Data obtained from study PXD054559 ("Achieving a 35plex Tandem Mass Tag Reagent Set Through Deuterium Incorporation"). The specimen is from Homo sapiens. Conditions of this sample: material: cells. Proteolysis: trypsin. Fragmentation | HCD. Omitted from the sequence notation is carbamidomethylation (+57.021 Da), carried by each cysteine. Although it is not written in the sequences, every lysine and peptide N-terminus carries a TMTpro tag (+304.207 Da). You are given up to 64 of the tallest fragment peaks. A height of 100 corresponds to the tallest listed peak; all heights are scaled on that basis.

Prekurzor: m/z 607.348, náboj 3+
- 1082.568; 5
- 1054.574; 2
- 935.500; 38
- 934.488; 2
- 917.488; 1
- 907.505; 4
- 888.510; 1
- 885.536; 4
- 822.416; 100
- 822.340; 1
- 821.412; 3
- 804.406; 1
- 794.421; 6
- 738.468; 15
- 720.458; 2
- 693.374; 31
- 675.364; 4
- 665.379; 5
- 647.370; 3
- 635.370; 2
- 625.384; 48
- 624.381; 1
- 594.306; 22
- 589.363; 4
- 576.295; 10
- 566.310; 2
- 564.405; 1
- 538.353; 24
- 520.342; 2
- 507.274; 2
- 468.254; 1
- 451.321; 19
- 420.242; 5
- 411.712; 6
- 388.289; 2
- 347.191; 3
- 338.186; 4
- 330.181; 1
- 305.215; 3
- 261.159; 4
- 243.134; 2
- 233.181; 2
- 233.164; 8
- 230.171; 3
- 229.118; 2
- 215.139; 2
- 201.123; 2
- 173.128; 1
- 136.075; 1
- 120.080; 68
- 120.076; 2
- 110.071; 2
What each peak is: immonium F 120.080; internal-LS-CO 173.128; internal-LS 201.123; internal-EL-CO 215.139; internal-VE 229.118; internal-LF-CO 233.164; internal-EL 243.134; internal-LF 261.159; tag ion 305.215; b1 420.242; y1 451.321; b2 507.274; y2-H2O 520.342; y2 538.353; a3 566.310; b3-H2O 576.295; b3 594.306; y3 625.384; a4 665.379; b4-H2O 675.364; b4 693.374; y4-H2O 720.458; y4 738.468; a5 794.421; b5-H2O 804.406; b5 822.416; y5 885.536; a6 907.505; b6-H2O 917.488; b6 935.500; a7 1054.574; b7 1082.568
Assignment: DSSVELFLSSK, probability 0.99
Modified residues: only the fixed ones | Molecular formula: C69[13C]14H136N14[15N]4O26 | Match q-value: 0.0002